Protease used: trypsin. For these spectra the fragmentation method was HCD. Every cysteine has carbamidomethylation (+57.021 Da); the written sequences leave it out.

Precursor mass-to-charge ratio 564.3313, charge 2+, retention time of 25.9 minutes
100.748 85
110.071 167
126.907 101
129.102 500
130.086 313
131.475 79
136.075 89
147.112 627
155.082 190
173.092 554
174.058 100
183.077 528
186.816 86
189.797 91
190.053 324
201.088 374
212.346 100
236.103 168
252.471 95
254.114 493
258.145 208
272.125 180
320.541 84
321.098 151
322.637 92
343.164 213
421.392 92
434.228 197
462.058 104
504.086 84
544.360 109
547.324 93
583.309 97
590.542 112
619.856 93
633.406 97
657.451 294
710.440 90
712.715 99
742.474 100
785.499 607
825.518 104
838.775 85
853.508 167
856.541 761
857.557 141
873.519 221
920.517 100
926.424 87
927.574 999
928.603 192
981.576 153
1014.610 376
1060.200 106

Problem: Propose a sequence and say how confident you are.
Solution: {"[Acetyl]-ASAAQLRIQK": 0.99}

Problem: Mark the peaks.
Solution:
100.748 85 n/a
110.071 167 n/a
126.907 101 n/a
129.102 500 y1-H2O+
130.086 313 y1-NH3+
131.475 79 n/a
136.075 89 n/a
147.112 627 y1+
155.082 190 n/a
173.092 554 a2+
174.058 100 n/a
183.077 528 b2-H2O+
186.816 86 n/a
189.797 91 n/a
190.053 324 n/a
201.088 374 b2+
212.346 100 n/a
236.103 168 n/a
252.471 95 n/a
254.114 493 b3-H2O+
258.145 208 y2-NH3+
272.125 180 b3+
320.541 84 n/a
321.098 151 n/a
322.637 92 n/a
343.164 213 b4+
421.392 92 n/a
434.228 197 n/a
462.058 104 n/a
504.086 84 n/a
544.360 109 y4+
547.324 93 n/a
583.309 97 n/a
590.542 112 n/a
619.856 93 n/a
633.406 97 n/a
657.451 294 y5+
710.440 90 n/a
712.715 99 n/a
742.474 100 n/a
785.499 607 y6+
825.518 104 n/a
838.775 85 n/a
853.508 167 n/a
856.541 761 y7+
857.557 141 n/a
873.519 221 n/a
920.517 100 n/a
926.424 87 n/a
927.574 999 y8+
928.603 192 n/a
981.576 153 n/a
1014.610 376 y9+
1060.200 106 n/a

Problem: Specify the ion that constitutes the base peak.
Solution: mz=927.574; ion=y8+; description=the last 8 residues (AAQLRIQK), charge 1+

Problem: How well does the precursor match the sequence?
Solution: The theoretical value, m/z 564.3302, yields a relative error of +1.9 ppm.